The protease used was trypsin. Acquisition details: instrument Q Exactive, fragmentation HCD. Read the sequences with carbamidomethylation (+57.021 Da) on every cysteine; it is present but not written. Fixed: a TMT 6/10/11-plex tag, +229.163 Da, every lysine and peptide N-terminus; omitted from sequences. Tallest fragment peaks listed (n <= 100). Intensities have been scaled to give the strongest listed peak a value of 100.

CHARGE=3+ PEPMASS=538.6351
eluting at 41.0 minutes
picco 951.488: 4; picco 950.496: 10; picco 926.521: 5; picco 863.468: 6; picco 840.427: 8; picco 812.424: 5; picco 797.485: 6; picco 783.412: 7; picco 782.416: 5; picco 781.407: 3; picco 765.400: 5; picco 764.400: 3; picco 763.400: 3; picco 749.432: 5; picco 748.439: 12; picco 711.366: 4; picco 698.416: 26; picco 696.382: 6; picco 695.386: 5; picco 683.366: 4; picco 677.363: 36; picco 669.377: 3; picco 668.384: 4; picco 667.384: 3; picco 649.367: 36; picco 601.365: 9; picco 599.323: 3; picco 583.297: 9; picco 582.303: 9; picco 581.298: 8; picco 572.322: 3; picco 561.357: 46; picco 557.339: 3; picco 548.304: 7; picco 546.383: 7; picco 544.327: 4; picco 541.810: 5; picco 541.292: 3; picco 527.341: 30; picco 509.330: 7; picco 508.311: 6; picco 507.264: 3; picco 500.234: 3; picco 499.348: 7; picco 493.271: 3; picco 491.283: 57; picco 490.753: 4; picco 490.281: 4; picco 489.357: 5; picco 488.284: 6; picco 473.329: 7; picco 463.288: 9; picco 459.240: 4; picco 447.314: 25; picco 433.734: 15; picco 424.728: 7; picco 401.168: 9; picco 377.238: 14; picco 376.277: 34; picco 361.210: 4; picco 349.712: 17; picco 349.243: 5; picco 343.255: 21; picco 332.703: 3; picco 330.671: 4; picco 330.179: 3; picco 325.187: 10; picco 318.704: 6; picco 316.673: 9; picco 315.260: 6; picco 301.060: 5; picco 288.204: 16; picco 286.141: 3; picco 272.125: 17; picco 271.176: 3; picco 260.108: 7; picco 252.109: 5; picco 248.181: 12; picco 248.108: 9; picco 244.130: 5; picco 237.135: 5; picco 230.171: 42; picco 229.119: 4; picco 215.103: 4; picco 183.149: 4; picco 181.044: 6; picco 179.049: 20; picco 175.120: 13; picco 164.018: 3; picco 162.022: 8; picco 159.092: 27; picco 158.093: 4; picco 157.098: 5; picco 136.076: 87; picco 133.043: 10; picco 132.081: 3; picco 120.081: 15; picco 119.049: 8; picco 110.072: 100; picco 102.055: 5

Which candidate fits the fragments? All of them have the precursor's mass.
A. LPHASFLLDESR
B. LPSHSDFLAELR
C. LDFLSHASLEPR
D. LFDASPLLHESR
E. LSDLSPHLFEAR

B, sequence LPSHSDFLAELR. Tally of matched b and y ions: 2 for A, 13 for B, 2 for C, 2 for D and 3 for E.

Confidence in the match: almost certain, 99%
Peak identities:
mz,ion
102.055,imm(E)
110.072,imm(H)
120.081,imm(F)
158.093,y1-NH3+
175.120,y1+
230.171,tag ion
271.176,y2-NH3+
288.204,y2+
315.260,a1+
332.703,b4++
343.255,b1+
424.728,b6-H2O++
433.734,b6++
488.284,y4+
499.348,a3+
507.264,b7++
509.330,b3-H2O+
527.341,b3+
599.323,b9++
601.365,y5+
748.439,y6+
863.468,y7+
950.496,y8+